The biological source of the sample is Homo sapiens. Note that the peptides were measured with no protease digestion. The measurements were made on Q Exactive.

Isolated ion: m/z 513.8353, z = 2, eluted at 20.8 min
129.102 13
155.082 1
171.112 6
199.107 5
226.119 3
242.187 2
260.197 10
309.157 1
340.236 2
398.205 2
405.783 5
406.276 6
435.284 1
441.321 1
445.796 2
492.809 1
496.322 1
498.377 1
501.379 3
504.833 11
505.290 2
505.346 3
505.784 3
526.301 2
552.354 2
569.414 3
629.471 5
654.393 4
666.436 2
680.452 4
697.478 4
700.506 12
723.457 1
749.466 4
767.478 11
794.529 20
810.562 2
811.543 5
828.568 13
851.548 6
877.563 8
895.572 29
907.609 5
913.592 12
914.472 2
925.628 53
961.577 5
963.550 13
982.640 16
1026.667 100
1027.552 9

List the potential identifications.
TPQAKKIKL
Match probability: 99%

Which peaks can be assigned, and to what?
1026.667	precursor
925.628	y8
895.572	b8
828.568	y7
700.506	y6
504.833	precursor-H2O(2+)
767.478	b7
260.197	y2
877.563	b8-H2O
406.276	y7-NH3(2+)
171.112	a2
811.543	y7-NH3
629.471	y5
199.107	b2
749.466	b7-H2O
654.393	b6
226.119	int(PQ)
501.379	y4
398.205	b4
242.187	y2-H2O
526.301	b5
498.377	int(KKIK)
441.321	int(AKKI)
309.157	b3-H2O

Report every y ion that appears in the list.
y2, y4, y5, y6, y7 and y8.

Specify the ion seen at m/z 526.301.
The peak at m/z 526.301 is assigned to b5, which represents the first 5 residues (TPQAK), charge 1+.